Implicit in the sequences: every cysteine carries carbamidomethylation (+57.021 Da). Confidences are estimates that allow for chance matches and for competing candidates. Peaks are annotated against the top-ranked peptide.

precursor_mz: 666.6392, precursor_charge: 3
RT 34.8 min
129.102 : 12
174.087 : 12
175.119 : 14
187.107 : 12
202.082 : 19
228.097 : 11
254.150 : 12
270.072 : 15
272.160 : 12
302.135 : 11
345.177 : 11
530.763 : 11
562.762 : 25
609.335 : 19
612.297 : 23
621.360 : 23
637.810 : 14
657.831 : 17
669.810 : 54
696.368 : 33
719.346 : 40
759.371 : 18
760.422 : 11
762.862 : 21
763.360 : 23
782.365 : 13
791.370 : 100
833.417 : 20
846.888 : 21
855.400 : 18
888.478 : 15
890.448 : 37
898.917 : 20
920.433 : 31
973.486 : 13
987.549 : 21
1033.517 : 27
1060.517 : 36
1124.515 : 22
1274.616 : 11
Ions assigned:
175.119: y1
609.335: y5
696.368: y6
890.448: y8
1124.515: y10
562.762: y10++
612.297: y11++
669.810: y12++
719.346: y13++
762.862: y14++
791.370: y15++
855.400: y16++
898.917: y17++
202.082: b2
973.486: y9-CH4SO
1060.517: y10-CH4SO
530.763: y10-CH4SO++
1274.616: y12-CH4SO
637.810: y12-CH4SO++
759.371: y15-CH4SO++
782.365: y15-H2O++
846.888: y16-NH3++
174.087: a2
187.107: int SV
302.135: int SVD
763.360: y14++ isotope
Proposed peptide: NSSQGSVDVSM[+15.9949]GHSSFISR (confident)
Mods: oxidation on M11
Chemical formula: C80H128N26O32S
Theoretical neutral mass: 1996.8909 Da
Mass error: +2.5 ppm
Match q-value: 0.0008
From protein: Forkhead box protein K2 (FOXK2, Q01167)
Taxon: Homo sapiens
Order taken from the database: N1-S2, S10-M11, G12-H13, S15-S18

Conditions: Source species: Homo sapiens. The study examines how ferroptosis-induced reactive oxygen species oxidise and activate O-GlcNAc transferase (OGT), which O-GlcNAcylates FOXK2 to drive SLC7A11 transcription and ferroptosis resistance in hepatocellular carcinoma. Immunoprecipitated FOXK2 and gel-purified OGT were digested and analysed by LC-MS/MS to map O-GlcNAcylation and oxidation sites. Proteins were subjected to digestion with trypsin. Recorded with HCD fragmentation (instrument: Orbitrap Fusion Lumos).